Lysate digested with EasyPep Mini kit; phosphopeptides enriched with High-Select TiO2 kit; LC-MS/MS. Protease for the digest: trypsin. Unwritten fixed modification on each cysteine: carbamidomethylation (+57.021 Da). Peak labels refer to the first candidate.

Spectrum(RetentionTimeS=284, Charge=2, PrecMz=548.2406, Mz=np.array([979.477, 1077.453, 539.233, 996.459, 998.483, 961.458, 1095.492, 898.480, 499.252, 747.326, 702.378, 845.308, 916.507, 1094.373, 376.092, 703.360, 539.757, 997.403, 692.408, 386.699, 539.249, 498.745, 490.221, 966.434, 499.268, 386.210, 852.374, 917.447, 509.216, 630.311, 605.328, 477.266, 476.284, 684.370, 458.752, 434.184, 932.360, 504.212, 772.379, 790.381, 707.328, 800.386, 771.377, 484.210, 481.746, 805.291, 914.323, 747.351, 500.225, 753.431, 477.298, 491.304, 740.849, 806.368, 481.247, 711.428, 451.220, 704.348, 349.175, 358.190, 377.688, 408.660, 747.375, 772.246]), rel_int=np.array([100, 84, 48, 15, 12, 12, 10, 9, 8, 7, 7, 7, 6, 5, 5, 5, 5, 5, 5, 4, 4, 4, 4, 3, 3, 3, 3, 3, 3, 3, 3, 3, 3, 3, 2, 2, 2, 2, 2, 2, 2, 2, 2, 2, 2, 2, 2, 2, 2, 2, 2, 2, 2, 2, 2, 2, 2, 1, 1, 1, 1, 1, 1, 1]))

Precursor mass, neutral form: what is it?
By the relation M = (m/z − 1.00728) × 2, M is 1094.467 Da.

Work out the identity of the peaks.
476.284 → y4
605.328 → y5 +E
702.378 → y6 +P
966.434 → y8 +PS[Phospho]
684.370 → y6-H2O
386.210 → y7-H3PO4 2+
376.092 → b3-H2O
845.308 → b7-NH3
499.252 → precursor-H3PO4 2+
539.233 → precursor-H2O 2+

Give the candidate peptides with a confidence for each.
EPS[Phospho]PEKNSK (almost certain, 99%)